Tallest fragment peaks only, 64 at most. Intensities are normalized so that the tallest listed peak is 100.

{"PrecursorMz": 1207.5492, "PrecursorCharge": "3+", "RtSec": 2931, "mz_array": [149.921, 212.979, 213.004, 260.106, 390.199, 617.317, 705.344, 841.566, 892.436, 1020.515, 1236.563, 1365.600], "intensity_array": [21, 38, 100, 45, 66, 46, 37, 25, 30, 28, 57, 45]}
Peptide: EGSAFEDDDM(ox)LVSTTTSNLLLESEQSTSNLNEK
P(correct): 60%
Precursor neutral mass: 3619.626 Da
Peak assignments: y(3) at 390.199; y(5) at 617.317; y(8) at 892.436; y(9) at 1020.515; y(11) at 1236.563; y(12) at 1365.600

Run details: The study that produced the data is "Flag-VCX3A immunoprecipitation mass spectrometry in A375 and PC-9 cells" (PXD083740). Organism: Homo sapiens. Recorded for this sample: material: nuclear extract; genotype: doxycycline-inducible 3xFlag-VCX3A; extract: anti-Flag immunoprecipitate. Enzymatic digestion was performed using trypsin. Precursors were fragmented using HCD; instrument: Q Exactive HF.